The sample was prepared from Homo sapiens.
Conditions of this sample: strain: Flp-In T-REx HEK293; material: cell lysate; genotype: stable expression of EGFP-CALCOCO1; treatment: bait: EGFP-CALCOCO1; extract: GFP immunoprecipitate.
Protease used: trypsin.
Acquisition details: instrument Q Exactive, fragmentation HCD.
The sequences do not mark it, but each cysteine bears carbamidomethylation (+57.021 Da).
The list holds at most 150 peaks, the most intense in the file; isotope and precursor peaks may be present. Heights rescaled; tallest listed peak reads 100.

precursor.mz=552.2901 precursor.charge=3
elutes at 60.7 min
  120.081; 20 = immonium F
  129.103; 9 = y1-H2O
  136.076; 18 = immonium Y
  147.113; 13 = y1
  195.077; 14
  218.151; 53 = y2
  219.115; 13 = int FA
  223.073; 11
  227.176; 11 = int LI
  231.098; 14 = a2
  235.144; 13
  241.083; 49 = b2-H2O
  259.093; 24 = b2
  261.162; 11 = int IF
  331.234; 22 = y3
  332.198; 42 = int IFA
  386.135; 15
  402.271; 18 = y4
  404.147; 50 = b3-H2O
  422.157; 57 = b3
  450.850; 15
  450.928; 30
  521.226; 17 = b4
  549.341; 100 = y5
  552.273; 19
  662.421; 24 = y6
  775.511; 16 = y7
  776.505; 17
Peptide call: (+42.01)-ESYVETELIFALAK
Match probability: 0.90
Mods: acetylation on the N-terminus; Monoisotopic mass: 1653.8502 Da; Precursor mass error: -1.0 ppm; Share of listed intensity explained: 81%; Backbone bonds with an ion: 10 of 13; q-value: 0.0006; Precursor neutral mass: 1653.848 Da; Stretches of unproven order: E1-S2, E5-E7